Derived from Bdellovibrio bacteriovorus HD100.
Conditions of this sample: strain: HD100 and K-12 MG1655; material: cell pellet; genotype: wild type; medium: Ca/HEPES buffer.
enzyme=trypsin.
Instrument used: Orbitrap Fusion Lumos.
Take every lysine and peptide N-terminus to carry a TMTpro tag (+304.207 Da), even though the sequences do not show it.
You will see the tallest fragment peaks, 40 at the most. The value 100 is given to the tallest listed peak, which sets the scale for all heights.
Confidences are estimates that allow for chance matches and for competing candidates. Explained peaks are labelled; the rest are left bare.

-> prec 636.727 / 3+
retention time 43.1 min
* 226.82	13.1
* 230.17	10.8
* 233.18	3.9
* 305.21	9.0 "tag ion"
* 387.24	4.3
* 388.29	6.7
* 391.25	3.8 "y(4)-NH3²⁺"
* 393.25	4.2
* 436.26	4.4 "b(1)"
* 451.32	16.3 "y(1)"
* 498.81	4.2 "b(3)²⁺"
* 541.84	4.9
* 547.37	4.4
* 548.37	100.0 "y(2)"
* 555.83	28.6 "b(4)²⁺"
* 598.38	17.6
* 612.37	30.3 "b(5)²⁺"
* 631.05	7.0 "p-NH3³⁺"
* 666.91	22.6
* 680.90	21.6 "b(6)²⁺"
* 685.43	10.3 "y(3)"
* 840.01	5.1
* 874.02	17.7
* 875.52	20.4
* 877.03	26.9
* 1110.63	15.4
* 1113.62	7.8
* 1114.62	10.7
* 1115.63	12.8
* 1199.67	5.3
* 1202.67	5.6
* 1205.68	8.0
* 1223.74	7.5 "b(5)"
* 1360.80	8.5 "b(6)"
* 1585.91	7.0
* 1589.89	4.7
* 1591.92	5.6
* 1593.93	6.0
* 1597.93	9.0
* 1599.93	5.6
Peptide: MKQNLHPK, more likely than not; or MKQNIHPK, less likely
The sequence fits with Ile and with Leu.
Measured neutral mass: 1907.159 Da